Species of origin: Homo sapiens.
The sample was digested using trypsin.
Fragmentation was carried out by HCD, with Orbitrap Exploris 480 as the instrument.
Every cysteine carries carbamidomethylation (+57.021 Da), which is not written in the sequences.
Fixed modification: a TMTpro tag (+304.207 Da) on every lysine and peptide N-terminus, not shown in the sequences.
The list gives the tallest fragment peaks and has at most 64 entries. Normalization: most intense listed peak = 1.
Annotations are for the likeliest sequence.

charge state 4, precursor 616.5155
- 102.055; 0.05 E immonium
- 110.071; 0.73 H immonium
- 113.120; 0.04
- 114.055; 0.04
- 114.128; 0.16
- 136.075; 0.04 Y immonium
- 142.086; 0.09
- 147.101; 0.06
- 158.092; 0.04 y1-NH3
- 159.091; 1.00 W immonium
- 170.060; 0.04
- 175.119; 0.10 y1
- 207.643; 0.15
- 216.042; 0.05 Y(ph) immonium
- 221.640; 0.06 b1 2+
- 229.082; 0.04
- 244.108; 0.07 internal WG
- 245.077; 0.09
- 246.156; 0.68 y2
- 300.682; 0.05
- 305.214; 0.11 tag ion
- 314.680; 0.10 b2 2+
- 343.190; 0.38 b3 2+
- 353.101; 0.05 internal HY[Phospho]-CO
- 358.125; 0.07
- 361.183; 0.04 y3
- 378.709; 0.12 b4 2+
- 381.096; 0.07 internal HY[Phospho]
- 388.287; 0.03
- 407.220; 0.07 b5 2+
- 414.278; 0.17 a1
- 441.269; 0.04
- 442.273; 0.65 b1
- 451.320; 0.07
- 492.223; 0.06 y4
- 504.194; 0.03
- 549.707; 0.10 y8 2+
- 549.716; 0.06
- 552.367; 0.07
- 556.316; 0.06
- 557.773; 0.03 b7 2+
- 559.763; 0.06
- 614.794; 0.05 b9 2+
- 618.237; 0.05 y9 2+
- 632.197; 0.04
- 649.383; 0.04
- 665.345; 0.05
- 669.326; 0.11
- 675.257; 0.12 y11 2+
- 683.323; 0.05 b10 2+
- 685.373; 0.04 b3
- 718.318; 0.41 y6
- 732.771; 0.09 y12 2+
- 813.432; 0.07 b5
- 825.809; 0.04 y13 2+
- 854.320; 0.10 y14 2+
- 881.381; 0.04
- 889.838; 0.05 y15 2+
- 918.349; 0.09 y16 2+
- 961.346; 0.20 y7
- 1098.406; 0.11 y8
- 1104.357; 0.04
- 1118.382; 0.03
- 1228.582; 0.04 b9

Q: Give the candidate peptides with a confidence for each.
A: HWGAGWDGGHHY[Phospho]PEMDAR [0.99]